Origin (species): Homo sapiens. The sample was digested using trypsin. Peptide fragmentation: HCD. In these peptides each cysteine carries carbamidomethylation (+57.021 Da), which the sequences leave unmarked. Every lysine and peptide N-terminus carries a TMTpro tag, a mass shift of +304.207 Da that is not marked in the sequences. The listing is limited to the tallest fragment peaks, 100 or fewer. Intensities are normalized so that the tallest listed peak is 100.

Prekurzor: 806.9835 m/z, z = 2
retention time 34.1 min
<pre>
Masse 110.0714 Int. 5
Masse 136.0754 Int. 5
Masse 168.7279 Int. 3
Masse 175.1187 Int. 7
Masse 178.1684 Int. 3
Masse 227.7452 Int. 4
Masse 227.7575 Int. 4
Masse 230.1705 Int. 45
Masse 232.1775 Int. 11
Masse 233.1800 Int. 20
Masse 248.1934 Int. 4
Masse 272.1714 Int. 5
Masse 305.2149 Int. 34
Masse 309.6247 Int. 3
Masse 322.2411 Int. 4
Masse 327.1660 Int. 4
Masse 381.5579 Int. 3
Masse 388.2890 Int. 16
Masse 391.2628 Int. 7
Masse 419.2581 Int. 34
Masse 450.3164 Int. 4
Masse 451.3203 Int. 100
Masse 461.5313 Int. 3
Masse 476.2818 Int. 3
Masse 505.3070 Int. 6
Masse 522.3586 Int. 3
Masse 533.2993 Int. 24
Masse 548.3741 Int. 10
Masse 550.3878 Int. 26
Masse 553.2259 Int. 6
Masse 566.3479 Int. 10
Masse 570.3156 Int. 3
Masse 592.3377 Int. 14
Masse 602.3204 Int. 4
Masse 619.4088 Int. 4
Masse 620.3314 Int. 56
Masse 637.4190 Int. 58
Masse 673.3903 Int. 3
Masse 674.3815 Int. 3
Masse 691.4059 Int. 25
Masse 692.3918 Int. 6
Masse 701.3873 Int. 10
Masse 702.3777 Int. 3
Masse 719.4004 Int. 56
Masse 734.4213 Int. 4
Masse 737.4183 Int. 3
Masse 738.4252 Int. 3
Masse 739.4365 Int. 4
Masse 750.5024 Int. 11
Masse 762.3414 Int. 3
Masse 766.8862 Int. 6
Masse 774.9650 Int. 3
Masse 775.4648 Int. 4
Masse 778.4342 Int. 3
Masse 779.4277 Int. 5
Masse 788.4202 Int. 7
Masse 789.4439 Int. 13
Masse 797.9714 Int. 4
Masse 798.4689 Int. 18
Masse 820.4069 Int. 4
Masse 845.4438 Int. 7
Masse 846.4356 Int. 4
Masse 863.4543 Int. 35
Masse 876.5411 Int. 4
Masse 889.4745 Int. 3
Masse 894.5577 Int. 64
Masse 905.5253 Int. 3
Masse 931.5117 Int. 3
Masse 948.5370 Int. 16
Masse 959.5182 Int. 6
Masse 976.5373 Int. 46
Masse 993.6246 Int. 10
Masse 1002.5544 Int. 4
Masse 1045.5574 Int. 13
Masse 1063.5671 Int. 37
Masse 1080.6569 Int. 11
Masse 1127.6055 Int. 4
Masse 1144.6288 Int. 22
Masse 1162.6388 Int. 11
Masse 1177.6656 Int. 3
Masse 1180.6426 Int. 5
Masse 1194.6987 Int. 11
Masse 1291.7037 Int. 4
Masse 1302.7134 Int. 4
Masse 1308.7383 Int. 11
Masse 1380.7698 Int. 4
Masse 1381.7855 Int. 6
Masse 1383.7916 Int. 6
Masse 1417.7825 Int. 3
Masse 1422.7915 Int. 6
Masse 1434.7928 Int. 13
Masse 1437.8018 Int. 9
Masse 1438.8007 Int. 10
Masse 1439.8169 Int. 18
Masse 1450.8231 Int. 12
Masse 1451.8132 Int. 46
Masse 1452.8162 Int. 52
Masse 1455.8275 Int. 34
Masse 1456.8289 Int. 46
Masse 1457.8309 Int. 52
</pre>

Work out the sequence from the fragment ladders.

A neutral mass of 1611.952 Da follows from the precursor at m/z 806.9835 with charge 2+.

y series | from C-terminus | start H2O + H+ (19.018):
y1 451.3203: +432.3025 = K(+304.21)
y2 550.3878: +99.0675 = V
y3 637.4190: +87.0312 = S
y4 750.5024: +113.0834 = L/I
y6 894.5577: +144.0553 = perhaps G + S (order unknown)
y7 993.6246: +99.0669 = V
y8 1080.6569: +87.0323 = S
y9 1194.6987: +114.0418 = N
Taking the last y ion from MH+ leaves 418.26 = N with the terminal +304.21

For the b series, read from the N-terminus and start from a proton (1.007):
b1 419.2581: +418.2508 = N with the terminal +304.21
b2 533.2993: +114.0412 = N
b3 620.3314: +87.0321 = S
b4 719.4004: +99.0690 = V
b6 863.4543: +144.0539 = perhaps G + S (order unknown)
b7 976.5373: +113.0830 = L/I
b8 1063.5671: +87.0298 = S
b9 1162.6388: +99.0717 = V
What remains between the final b ion and the whole peptide (MH+, less water)? 432.31 = K(+304.21)

Result: NNSV<gap 144.0539>LSVK, incomplete where a mass is shown. Each L may be isoleucine.

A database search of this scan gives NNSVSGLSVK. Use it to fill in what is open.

Gap 144.0539 -> SG (144.053)
Whole peptide: calculated 1611.944 Da, measured 1611.952.

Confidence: near certain
Assigned peaks:
y1: 451.32
y2: 550.39
y3: 637.42
y4: 750.50
y6: 894.56
y7: 993.62
y8: 1080.66
y9: 1194.70
b1: 419.26
b2: 533.30
b3: 620.33
b4: 719.40
b6: 863.45
b7: 976.54
b8: 1063.57
b9: 1162.64
y3-H2O: 619.41
y6-H2O: 876.54
y9-NH3: 1177.67
b3-H2O: 602.32
b4-H2O: 701.39
b4-NH3: 702.38
b5-H2O: 788.42
b6-H2O: 845.44
b7-NH3: 959.52
b8-H2O: 1045.56
b9-H2O: 1144.63
a1: 391.26
a2: 505.31
a3: 592.34
a4: 691.41
a7: 948.54
prec-H2O++: 797.97
prec-NH3++: 798.47
cleaved tag: 305.21